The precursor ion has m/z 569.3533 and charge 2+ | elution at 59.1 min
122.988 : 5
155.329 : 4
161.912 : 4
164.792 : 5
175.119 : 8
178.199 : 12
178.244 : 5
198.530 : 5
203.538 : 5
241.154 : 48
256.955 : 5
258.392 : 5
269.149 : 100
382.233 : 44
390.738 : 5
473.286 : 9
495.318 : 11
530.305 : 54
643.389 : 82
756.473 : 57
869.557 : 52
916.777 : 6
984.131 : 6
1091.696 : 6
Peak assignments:
- y1+, 175.12
- a2+, 241.15
- b2+, 269.15
- b3+, 382.23
- y5+, 473.29
- b4+, 495.32
- y6+, 530.31
- y7+, 643.39
- y8+, 756.47
- y9+, 869.56
Putative peptide: (+26)-ELLIIGGVAAR
Estimated confidence: 90%
Alternatives: none
Precursor mass error: +0.3 ppm
Intensity explained: 86%
Bond coverage: 6 of 10
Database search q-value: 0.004

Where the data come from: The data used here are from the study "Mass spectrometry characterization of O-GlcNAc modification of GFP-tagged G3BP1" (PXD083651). Organisms in this study: Homo sapiens and Rattus norvegicus. The study asks whether O-GlcNAcylation regulates stress granule formation in cardiomyocytes through the stress granule scaffold G3BP1. EGFP-tagged human G3BP1 was expressed in rat H9c2 cardiac cells, affinity purified, and the gel band was analysed by LC-MS/MS to map O-GlcNAc sites. Sample details: strain: H9c2; material: cardiomyoblast cells, GFP-Trap eluate gel band; genotype: overexpression of human EGFP-G3BP1 (adenovirus); dose: MOI 50; time: 24 h after transduction; medium: DMEM with 10% fetal bovine serum; extract: GFP-Trap pull-down, in-gel trypsin digest; fraction: gel bands a-b (~79 kDa doublet). Digestion enzyme: trypsin. MS/MS on Orbitrap Fusion Lumos, fragmentation by HCD.